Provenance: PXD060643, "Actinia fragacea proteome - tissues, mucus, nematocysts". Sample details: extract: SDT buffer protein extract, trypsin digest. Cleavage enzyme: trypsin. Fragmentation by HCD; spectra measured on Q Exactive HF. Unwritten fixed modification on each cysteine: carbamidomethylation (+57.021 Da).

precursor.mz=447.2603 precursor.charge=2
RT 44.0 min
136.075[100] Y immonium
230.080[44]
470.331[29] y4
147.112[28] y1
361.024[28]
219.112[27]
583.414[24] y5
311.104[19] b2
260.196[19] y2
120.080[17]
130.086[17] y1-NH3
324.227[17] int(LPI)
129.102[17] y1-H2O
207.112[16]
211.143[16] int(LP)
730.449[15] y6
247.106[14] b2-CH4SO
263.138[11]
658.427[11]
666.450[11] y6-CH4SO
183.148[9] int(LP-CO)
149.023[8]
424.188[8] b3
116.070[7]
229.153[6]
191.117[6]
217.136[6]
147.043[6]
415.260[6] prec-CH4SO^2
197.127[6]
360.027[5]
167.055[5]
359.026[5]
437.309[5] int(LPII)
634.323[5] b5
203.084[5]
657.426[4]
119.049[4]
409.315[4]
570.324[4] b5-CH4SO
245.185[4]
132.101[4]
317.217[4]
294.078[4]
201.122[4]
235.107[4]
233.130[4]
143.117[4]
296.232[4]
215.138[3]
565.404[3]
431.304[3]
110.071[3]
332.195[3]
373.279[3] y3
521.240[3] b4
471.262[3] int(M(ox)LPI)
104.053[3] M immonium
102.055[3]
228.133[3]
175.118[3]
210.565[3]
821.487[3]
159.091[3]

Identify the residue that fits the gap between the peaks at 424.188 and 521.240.
The gap equals 97.052 and corresponds to proline (P), which has a residue mass of 97.053.

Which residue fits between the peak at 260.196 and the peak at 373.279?
The peaks are 113.083 apart, matching leucine or isoleucine (L/I) with residue mass 113.084.

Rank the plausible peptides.
YM(ox)LPIIK
Chance of being right: 95%

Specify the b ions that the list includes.
b2, b3, b4 and b5.

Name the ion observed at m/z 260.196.
That peak, m/z 260.196, is y2: the last 2 residues (IK), charge 1+.